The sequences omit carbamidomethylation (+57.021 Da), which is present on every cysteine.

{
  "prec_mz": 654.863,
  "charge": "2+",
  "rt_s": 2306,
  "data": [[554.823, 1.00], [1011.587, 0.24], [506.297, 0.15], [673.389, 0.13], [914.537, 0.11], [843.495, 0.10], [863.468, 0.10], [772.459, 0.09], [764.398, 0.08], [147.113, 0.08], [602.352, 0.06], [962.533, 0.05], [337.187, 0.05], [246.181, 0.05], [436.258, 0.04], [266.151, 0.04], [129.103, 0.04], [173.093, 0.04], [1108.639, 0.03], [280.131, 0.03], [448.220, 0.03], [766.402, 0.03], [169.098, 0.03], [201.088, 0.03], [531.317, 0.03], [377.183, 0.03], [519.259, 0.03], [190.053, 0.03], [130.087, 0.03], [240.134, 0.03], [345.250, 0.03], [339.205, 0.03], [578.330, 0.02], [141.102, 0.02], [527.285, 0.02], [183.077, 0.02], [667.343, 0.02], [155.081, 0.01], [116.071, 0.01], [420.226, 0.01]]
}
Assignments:
ion	m/z
y1 +K	147.113
y2 +V	246.181
y3 +V	345.250
y5 +GE	531.317
y6 +A	602.352
y7 +A	673.389
y8 +V	772.459
y9 +A	843.495
y10 +A	914.537
y11 +P	1011.587
y11(2+)	506.297
y12 +P	1108.639
y12(2+)	554.823
b2 +EA	201.088
y1-H2O	129.103
y1-NH3	130.087
b2-H2O	183.077
b3-H2O	280.131
b4-H2O	377.183
b5-H2O	448.220
b6-H2O	519.259
a2	173.093
internal AP-CO	141.102
internal AP	169.098
internal PAA	240.134
internal APP	266.151
internal APPA	337.187
internal PAAV	339.205
internal PPAAV	436.258
Candidates, best first:
  EAPPAAVAAGEVVK - 99%
PTMs: none
Theoretical neutral mass: 1307.7085 Da
Explained intensity: 87%
Cleavages seen: 11 of 13
Protein match: N-acetyltransferase domain-containing protein (SMACR_07665, A0A8S8ZBR6)

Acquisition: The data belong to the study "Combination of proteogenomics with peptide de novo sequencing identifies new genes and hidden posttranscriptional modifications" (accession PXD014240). Organism of origin: Sordaria macrospora. Conditions of this sample: strain: R19027 (wild type); genotype: wild type; genome: PRJNA391581; material: mycelium; time: 7 days; medium: BMM liquid medium; method: trypsin digestion, pH 8. Digestion of the proteins employed trypsin.